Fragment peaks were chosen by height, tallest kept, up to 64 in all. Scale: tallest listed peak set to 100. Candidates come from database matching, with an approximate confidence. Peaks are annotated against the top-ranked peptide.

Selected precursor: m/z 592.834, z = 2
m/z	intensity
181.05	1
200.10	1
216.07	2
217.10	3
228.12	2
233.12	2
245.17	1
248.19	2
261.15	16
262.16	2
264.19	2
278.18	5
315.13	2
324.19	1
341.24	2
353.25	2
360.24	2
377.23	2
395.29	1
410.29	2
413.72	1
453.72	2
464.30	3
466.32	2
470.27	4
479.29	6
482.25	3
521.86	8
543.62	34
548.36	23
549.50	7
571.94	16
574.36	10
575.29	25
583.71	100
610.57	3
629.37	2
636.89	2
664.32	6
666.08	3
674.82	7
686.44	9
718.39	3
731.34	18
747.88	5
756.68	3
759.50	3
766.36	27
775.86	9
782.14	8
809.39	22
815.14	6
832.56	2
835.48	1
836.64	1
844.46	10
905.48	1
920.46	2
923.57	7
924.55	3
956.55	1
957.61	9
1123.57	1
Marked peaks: 248.19 y_2+ | 629.37 y_5+ | 686.44 y_6+ | 844.46 y_8+ | 957.61 y_9+ | 479.29 y_9++ | 228.12 b_2+ | 482.25 b_5-NH3+ | 583.71 parent-H2O++
Putative peptide: QVIGTGSFFPK[Label:2H(4)]
How sure: favoured

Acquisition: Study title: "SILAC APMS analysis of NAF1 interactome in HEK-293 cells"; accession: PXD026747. Biological source: Homo sapiens. Sample details: strain: Flp-In T-REx 293; material: cells; time: 3 h induction. Proteins were subjected to digestion with trypsin. The measurements were made on LTQ Orbitrap Elite. Fragment m/z values are accurate only to about 0.5.